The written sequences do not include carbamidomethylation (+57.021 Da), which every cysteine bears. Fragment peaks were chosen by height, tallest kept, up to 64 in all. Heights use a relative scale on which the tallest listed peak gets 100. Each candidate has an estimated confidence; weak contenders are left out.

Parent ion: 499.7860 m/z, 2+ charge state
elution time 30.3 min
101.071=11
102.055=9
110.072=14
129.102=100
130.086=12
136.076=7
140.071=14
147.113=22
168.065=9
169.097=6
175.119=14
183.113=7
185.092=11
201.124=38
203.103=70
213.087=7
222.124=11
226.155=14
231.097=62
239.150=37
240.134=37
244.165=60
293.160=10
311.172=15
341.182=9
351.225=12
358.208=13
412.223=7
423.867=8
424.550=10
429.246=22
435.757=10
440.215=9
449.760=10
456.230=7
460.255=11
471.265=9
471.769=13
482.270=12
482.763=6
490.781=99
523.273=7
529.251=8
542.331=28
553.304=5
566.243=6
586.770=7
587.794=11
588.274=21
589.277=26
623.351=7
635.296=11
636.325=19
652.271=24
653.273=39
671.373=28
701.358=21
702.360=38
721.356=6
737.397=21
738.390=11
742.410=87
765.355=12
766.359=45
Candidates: {"QKAELANPK": "99%"}
Formula: C43H75N13O14
Calculated mass: 997.5556 Da
Precursor error: +1.8 ppm
Taxon: Homo sapiens
Neutral mass: 997.557 Da
Ion assignments:
- y1, 147.11
- y2, 244.17
- y3, 358.21
- y4, 429.25
- y5, 542.33
- y6, 671.37
- y7, 742.41
- y8++, 435.76
- y1-H2O, 129.10
- y1-NH3, 130.09
- y2-H2O, 226.16
- y3-NH3, 341.18
- y4-NH3, 412.22
- b2-H2O, 239.15
- b2-NH3, 240.13
- b3-NH3, 311.17
- b4-NH3, 440.22
- b5-NH3, 553.30
- b6-H2O, 623.35
- b7-H2O, 737.40
- a1, 101.07
- prec-H2O++, 490.78
- imm E, 102.06

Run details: Sampled organism(s): Homo sapiens. Sample conditions: strain: HCC1937; material: cells; extract: HLA class I bound peptides (immunoprecipitation); method: Q Exactive. Fragmentation | HCD.